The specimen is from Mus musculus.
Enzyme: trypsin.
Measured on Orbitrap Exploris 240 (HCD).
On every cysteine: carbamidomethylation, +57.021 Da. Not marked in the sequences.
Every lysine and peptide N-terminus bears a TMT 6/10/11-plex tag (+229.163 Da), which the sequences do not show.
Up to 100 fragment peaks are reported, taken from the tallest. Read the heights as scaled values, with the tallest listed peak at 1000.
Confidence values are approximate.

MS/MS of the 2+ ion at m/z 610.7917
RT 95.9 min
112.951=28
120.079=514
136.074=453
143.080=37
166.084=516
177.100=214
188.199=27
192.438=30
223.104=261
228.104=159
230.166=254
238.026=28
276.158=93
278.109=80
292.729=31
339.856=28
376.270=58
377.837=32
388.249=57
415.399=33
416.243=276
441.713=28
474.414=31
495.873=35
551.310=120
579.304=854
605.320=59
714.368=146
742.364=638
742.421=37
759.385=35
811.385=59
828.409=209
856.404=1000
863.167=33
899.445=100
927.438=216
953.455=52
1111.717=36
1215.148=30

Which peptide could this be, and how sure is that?
WYYNAAGF
Chance of being right: 0.99
Competing matches: none in contention

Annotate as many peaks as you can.
  120.079 immonium F
  136.074 immonium Y
  143.080 int(AA)
  166.084 y1
  223.104 y2
  230.166 cleaved tag
  278.109 int(YN)
  388.249 a1
  416.243 b1
  551.310 a2
  579.304 b2
  714.368 a3
  742.364 b3
  828.409 a4
  856.404 b4
  899.445 a5
  927.438 b5

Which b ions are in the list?
b1, b2, b3, b4 and b5.

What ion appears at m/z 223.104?
m/z 223.104 is y2: the last 2 residues (GF), charge 1+.